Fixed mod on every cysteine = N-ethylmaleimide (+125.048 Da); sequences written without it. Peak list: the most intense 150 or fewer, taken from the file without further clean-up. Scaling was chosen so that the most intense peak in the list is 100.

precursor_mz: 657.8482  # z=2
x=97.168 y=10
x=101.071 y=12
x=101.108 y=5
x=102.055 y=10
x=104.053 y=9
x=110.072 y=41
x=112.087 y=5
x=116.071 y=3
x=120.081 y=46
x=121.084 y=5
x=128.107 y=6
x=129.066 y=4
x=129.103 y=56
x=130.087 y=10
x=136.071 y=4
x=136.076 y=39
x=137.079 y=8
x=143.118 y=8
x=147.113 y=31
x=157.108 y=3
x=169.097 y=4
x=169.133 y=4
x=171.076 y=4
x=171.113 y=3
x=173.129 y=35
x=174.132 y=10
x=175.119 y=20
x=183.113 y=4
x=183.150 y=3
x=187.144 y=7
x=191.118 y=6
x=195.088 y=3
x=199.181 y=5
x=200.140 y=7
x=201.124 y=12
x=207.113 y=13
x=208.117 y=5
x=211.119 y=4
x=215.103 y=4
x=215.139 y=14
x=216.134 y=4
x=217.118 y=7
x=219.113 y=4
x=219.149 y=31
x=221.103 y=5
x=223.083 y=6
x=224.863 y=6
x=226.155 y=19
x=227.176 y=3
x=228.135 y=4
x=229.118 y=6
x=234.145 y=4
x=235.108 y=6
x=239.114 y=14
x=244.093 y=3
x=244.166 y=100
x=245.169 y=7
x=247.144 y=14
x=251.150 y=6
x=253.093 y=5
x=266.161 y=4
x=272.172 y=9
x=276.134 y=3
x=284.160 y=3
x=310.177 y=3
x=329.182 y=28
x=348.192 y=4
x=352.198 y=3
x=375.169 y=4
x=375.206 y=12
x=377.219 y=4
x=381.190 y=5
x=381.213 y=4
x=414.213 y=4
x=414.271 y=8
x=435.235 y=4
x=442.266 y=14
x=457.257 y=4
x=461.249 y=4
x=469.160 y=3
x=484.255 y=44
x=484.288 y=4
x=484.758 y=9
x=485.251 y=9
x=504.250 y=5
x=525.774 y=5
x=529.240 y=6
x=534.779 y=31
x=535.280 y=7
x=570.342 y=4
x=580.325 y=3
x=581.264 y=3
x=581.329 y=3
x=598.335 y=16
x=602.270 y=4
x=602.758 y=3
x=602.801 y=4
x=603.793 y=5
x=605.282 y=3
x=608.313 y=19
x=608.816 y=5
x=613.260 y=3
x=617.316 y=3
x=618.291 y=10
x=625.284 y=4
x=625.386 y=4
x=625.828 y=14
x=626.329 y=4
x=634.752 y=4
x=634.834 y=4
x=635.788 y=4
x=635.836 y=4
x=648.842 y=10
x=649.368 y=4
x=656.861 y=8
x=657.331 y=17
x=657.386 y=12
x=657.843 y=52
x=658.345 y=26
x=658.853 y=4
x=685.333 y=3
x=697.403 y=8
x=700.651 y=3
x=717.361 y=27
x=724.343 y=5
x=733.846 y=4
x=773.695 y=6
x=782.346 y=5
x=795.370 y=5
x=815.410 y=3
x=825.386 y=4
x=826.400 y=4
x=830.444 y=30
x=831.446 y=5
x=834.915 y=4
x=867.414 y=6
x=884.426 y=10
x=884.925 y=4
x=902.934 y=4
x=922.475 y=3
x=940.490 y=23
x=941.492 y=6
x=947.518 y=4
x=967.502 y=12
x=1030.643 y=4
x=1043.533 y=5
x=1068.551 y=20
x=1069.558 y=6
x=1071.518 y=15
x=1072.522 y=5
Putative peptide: VFTHLVNEMPK, probability 99%
Chemical formula: C60H95N15O16S; Precursor mass error: +1.3 ppm; Explained intensity: 51%; Bond coverage: 10 of 10; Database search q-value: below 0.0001; From protein: Importin-9 (Ipo9, Q9VGP4); Taxon: Drosophila melanogaster
Assignments:
147.113,y1+
244.166,y2+
375.206,y3+
504.250,y4+
618.291,y5+
717.361,y6+
830.444,y7+
967.502,y8+
484.255,y8++
1068.551,y9+
534.779,y9++
608.313,y10++
247.144,b2+
348.192,b3+
485.251,b4+
598.335,b5+
697.403,b6+
940.490,b8+
129.103,y1-H2O+
130.087,y1-NH3+
226.155,y2-H2O+
525.774,y9-H2O++
580.325,b5-H2O+
922.475,b8-H2O+
219.149,a2+
457.257,a4+
570.342,a5+
648.842,prec-H2O++
211.119,internal TH-CO
221.103,internal TH-H2O
239.114,internal TH
244.093,internal NE
251.150,internal HL
352.198,internal THL
101.108,imm K
102.055,imm E
104.053,imm M
110.072,imm H
120.081,imm F
121.084,imm F isotope
245.169,y2+ isotope
484.758,y8++ isotope
535.280,y9++ isotope
608.816,y10++ isotope
831.446,y7+ isotope
941.492,b8+ isotope
1069.558,y9+ isotope

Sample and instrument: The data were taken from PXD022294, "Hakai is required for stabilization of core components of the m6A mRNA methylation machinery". Derived from Drosophila melanogaster. Digestion of the proteins employed trypsin. Instrument: Q Exactive Plus, HCD.